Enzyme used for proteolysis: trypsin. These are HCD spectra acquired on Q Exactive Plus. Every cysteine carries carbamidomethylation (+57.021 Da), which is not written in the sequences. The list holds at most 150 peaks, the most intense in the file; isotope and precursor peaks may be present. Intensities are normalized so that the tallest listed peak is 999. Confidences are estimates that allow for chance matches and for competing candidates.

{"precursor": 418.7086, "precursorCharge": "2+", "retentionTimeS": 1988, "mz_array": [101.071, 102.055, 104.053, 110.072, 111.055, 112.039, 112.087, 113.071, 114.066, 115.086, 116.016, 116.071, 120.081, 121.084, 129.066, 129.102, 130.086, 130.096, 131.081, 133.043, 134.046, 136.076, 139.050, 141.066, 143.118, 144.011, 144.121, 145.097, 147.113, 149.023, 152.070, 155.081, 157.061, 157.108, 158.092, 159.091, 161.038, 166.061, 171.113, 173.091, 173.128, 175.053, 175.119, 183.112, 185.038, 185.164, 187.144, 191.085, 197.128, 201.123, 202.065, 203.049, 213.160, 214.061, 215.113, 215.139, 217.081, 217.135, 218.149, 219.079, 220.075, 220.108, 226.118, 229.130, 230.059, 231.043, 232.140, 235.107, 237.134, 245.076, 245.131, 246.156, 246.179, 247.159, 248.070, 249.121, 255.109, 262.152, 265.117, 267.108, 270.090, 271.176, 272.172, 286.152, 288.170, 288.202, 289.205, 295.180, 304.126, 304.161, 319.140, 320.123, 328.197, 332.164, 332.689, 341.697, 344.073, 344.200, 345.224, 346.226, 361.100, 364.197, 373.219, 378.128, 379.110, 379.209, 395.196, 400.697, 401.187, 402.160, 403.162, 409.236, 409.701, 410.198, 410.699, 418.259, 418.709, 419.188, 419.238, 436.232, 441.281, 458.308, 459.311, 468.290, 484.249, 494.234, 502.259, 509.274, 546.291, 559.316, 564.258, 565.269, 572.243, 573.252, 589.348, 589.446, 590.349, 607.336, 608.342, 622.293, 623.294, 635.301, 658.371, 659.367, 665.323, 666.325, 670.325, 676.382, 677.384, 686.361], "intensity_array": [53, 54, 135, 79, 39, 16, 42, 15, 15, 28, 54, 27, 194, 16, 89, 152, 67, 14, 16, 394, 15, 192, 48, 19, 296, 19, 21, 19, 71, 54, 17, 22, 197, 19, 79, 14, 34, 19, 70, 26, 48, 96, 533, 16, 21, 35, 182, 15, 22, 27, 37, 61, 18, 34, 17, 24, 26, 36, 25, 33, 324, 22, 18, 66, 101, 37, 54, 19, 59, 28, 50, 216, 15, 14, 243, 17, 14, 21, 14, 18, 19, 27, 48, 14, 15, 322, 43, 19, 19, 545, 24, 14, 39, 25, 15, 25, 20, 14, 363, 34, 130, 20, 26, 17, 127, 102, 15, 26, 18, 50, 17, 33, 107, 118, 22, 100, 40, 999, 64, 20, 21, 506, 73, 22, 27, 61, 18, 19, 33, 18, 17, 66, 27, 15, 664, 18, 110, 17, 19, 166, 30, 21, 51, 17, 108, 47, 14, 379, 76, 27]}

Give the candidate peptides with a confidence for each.
CSMLVAR
Conf.: 99%
Close rivals: none close

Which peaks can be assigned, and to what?
104.053 → imm M
112.087 → imm R-NH3
133.043 → a1
134.046 → a1 13C
143.118 → internal-VA-CO
144.121 → internal-VA-CO 13C
157.108 → y1-H2O
158.092 → y1-NH3
171.113 → internal-VA
175.119 → y1
185.164 → internal-LV-CO
191.085 → internal-SM-CO
213.160 → internal-LV
217.135 → internal-ML-CO
219.079 → internal-SM
220.075 → a2
229.130 → y2-NH3
230.059 → b2-H2O
245.131 → internal-ML
246.156 → y2
247.159 → y2 13C
248.070 → b2
295.180 → y5 2+
328.197 → y3-NH3
332.164 → internal-SML
344.200 → internal-MLV
345.224 → y3
346.226 → y3 13C
361.100 → b3-H2O
379.110 → b3
409.701 → prec-H2O 2+
410.198 → prec-NH3 2+
410.699 → prec-NH3 2+ 13C
418.709 → prec 2+
441.281 → y4-NH3
458.308 → y4
459.311 → y4 13C
589.348 → y5
590.349 → y5 13C
658.371 → y6-H2O
676.382 → y6
677.384 → y6 13C